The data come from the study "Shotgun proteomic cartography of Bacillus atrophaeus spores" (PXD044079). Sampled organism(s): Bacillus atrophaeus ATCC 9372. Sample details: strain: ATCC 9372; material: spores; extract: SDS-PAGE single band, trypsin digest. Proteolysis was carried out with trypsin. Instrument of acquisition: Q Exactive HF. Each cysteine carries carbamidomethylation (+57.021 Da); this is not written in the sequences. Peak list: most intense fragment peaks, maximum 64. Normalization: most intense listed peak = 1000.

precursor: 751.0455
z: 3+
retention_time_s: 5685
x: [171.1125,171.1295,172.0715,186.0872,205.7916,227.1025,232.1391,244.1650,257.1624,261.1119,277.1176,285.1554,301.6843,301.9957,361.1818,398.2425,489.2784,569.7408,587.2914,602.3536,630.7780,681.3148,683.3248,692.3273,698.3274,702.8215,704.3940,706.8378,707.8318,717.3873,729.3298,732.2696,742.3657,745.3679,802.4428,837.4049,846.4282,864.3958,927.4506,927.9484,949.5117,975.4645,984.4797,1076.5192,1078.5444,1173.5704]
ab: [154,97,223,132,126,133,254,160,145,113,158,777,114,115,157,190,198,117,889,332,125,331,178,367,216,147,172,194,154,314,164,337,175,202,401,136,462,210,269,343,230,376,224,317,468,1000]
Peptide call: NGLLKEFFEPTEEDLKEGR
Est. probability: 99%
Precursor mass error: -1.0 ppm | Matched intensity: 67% | Bond coverage: 14 of 18 | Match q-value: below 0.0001 | Organism: Bacillus atrophaeus
Ions assigned:
1173.5704,y10
587.2914,y10++
285.1554,b3
1078.5444,b9
846.4282,y7
802.4428,b7
975.4645,y8
927.9484,y15++ isotope
602.3536,y5
1076.5192,y9
717.3873,y6
927.4506,y15++
232.1391,y2
949.5117,b8
172.0715,b2
745.3679,precursor-NH3+++
489.2784,y4
398.2425,b4
277.1176,internal-EF
361.1818,y3
171.1125,internal-GL
257.1624,a3
227.1025,internal-EP
301.6843,y5++